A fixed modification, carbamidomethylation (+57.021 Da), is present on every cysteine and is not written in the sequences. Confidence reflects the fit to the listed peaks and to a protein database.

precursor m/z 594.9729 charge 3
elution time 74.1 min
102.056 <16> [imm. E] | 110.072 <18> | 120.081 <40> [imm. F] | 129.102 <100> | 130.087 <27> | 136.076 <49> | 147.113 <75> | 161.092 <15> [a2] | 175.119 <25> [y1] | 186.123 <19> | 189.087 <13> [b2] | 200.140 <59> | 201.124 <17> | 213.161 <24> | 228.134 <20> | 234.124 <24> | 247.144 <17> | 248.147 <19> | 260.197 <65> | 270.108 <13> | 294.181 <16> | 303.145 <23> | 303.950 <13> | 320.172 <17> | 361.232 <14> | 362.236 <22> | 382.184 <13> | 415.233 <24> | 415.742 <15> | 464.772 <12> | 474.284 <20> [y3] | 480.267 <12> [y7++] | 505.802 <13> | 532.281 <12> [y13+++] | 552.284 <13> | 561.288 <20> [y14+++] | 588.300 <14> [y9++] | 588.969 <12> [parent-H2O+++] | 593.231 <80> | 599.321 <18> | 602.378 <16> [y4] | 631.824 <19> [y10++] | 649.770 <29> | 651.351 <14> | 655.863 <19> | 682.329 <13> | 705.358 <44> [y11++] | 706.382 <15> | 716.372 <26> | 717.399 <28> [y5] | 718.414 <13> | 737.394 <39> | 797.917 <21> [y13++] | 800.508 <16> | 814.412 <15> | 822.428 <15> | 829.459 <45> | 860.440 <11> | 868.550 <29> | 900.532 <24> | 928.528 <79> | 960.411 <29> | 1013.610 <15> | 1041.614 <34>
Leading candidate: TSGKFSSEELDKLWR
How sure: secure
Modifications: none | Formula: C79H123N21O26 | Precursor error: +1.2 ppm | Bonds covered: 10 of 14 | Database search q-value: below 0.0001 | Precursor neutral mass: 1781.897 Da

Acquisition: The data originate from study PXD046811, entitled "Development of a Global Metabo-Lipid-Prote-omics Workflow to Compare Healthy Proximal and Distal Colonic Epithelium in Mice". The sample under study is from Mus musculus. Recorded for this sample: genotype: wild type; health: healthy. Protease: trypsin. Mass spectrometer: Q Exactive HF-X. Fragmentation method: HCD.